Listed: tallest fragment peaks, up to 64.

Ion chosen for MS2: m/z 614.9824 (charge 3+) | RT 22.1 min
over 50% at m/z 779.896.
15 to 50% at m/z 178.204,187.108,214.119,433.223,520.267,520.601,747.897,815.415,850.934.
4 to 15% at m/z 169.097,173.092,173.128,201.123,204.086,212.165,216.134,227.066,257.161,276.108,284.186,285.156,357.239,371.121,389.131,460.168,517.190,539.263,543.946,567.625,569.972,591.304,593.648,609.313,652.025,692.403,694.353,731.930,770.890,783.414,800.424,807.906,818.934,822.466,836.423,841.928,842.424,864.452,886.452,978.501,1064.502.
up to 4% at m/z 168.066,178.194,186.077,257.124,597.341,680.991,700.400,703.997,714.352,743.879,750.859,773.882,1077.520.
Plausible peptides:
1) AAAAPERVPDM[+15.9949]GKRNLM, probability 80%
2) AAAAPERVPDMGKRNLM[+15.9949], probability 5%
The doubt is over which residue is modified.
Neutral mass: 1841.925 Da
Fragment ions (top candidate):
- AP internal, 169.097
- b3, 214.119
- a4, 257.161
- b4, 285.156
- y7²⁺, 433.223
- y9²⁺, 539.263
- y14³⁺, 543.946
- y15³⁺, 567.625
- y16³⁺, 591.304
- p-CH4SO³⁺, 593.648
- p-NH3³⁺, 609.313
- PERVPD internal, 694.353
- y13-CH4SO²⁺, 747.897
- y13-H2O²⁺, 770.890
- y13²⁺, 779.896
- y14-CH4SO²⁺, 783.414
- y14²⁺, 815.415
- y15-CH4SO²⁺, 818.934
- y15-H2O²⁺, 841.928
- y15-NH3²⁺, 842.424
- y15²⁺, 850.934
- y16²⁺, 886.452
- b10, 978.501
- y9, 1077.520

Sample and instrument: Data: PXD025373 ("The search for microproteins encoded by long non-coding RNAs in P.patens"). The sample material stems from Physcomitrium patens. The sample: material: gametophore; extract: endogenous peptides. The workflow contained no protease digestion step. The instrument was Q Exactive HF, and the fragmentation method was HCD.